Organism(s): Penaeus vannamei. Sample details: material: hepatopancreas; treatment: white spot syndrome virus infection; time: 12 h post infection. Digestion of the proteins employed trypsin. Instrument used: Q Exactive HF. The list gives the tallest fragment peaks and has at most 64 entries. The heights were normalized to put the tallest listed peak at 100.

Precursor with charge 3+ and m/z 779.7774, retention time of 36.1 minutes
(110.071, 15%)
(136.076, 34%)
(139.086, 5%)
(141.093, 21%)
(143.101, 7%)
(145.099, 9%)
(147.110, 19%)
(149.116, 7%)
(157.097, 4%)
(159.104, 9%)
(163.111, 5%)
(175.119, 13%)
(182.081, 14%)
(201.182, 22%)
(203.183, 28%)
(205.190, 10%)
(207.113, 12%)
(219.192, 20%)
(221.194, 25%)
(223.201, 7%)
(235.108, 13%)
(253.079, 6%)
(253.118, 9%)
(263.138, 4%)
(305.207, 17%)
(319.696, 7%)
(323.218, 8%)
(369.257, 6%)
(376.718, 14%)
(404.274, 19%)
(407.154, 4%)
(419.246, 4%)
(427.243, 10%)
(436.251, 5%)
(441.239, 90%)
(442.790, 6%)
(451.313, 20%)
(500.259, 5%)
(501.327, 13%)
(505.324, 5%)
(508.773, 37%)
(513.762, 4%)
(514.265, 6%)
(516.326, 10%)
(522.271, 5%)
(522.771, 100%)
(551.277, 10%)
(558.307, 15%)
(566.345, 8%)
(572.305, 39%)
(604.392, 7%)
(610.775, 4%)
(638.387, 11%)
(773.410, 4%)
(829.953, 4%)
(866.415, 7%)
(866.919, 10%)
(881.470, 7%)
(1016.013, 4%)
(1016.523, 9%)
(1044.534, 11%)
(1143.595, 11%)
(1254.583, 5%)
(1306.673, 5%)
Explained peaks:
451.313,y1+
566.345,y2+
1306.673,y9+
369.257,b1++
442.790,b2++
516.326,b3++
829.953,b9++
Best match: (+304.21)-K(+304.21)FFPSEEANIDK(+304.21)
Reliability: strong, 90%
Modified residues: an iTRAQ 8-plex tag on the N-terminus, an iTRAQ 8-plex tag on K1 and an iTRAQ 8-plex tag on K12; Precursor mass error: -1.7 ppm; Intensity explained: 7%; Bonds covered: 6 of 11; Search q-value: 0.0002; Precursor neutral mass: 2336.310 Da; Order not fixed by the main ion series: P4-N9